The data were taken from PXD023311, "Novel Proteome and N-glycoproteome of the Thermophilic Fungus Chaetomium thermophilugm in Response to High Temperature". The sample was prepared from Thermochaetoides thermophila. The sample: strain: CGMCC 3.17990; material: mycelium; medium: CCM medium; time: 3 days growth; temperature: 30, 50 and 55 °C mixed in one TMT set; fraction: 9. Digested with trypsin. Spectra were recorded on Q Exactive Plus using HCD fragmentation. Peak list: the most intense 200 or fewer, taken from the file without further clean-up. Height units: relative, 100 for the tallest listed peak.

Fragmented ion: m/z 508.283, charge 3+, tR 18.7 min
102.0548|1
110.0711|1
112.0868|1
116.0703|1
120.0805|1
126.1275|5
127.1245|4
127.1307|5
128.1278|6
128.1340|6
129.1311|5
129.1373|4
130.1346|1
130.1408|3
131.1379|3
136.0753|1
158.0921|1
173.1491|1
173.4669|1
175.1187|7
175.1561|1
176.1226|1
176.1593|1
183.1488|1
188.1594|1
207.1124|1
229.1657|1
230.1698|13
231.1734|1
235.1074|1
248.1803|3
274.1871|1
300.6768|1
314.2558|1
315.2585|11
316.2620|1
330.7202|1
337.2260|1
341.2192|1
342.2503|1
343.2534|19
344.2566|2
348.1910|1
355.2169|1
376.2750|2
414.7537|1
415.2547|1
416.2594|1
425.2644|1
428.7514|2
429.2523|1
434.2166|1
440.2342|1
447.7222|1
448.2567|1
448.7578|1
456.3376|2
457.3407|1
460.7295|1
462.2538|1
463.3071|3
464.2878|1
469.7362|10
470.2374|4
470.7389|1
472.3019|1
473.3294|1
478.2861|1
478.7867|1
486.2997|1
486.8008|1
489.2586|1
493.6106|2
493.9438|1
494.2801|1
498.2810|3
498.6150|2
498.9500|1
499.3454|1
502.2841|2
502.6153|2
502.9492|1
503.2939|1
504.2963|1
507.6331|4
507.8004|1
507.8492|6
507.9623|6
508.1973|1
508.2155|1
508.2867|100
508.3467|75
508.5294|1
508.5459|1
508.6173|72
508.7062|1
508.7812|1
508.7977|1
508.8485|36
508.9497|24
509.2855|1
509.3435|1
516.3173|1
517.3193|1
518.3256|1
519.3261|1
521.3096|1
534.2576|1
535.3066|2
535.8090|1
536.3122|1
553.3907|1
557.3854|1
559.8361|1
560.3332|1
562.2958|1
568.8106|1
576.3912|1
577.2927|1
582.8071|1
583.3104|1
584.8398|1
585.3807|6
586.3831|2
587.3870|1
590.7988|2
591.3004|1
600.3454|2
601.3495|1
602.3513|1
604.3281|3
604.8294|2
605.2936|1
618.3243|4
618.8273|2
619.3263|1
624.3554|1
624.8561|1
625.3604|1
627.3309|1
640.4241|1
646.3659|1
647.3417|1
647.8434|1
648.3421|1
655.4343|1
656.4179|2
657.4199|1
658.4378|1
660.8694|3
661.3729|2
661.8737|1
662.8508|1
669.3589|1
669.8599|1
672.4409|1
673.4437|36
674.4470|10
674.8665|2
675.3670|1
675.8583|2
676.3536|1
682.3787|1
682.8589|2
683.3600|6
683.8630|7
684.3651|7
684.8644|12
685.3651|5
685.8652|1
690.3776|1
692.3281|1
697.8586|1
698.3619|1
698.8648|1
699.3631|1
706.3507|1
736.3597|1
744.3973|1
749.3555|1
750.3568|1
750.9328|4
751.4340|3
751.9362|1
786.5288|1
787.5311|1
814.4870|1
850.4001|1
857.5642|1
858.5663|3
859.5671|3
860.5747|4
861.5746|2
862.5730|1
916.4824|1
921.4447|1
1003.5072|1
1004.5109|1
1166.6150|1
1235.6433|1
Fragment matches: no assignments
Best candidate: unknown